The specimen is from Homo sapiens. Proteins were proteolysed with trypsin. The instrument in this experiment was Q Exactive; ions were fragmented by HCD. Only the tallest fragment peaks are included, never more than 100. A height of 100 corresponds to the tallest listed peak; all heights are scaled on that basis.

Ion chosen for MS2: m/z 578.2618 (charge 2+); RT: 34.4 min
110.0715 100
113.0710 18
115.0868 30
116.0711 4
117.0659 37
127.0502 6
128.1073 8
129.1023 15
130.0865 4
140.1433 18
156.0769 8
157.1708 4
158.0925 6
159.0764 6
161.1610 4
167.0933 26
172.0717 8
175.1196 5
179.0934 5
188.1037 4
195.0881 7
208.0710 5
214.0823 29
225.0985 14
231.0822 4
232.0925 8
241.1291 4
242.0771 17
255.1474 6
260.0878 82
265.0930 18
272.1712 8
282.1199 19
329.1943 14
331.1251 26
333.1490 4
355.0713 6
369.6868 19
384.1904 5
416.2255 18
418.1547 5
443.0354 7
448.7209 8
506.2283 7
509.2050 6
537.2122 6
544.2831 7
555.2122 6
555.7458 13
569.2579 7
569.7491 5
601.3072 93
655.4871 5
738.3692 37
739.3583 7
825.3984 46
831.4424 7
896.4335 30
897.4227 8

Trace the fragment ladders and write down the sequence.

The 2+ precursor at m/z 578.2618 corresponds to a neutral mass of 1154.509 Da.

y series, read from the C-terminus, beginning at water plus a proton (19.018):
y1 175.1196: +156.1018 = R
y2 272.1712: +97.0516 = P
y3 329.1943: +57.0231 = G
y4 416.2255: +87.0312 = S
y5 544.2831: +128.0576 = Q
y6 601.3072: +57.0241 = G
y7 738.3692: +137.0620 = H
y8 825.3984: +87.0292 = S
y9 896.4335: +71.0351 = A
Step from the last y ion to MH+: 259.08 = a gap consistent with C(+57.02) + V, or M + Q

b ions, from the N-terminus, starting at a proton (1.007):
b2 260.0878: +259.0805 = a gap consistent with C(+57.02) + V, or M + Q
b3 331.1251: +71.0373 = A
b4 418.1547: +87.0296 = S
b5 555.2122: +137.0575 = H

That gives {259.0805}ASHGQSGPR; these steps do not settle the rest.

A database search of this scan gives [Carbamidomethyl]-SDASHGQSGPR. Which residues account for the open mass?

259.0805: [Carbamidomethyl]-SD, 259.080 by calculation
Peptide mass: 1154.506 Da (calculated).

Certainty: 90%
Explained peaks: 110.0715: imm H; 601.3072: y6; 260.0878: b2; 825.3984: y8; 117.0659: a1; 738.3692: y7; 896.4335: y9; 331.1251: b3; 167.0933: int HG-28; 369.6868: y7(2+); 282.1199: int SHG; 416.2255: y4; 242.0771: b2-18; 329.1943: y3; 225.0985: int SH; 272.1712: y2; 232.0925: a2; 448.7209: y9(2+); 506.2283: y10(2+); 195.0881: int HG; 569.2579: precursor-18(2+); 544.2831: y5; 158.0925: y1-17; 537.2122: b5-18; 255.1474: y2-17; 555.2122: b5; 159.0764: int AS; 175.1196: y1; 418.1547: b4; 569.7491: precursor-17(2+)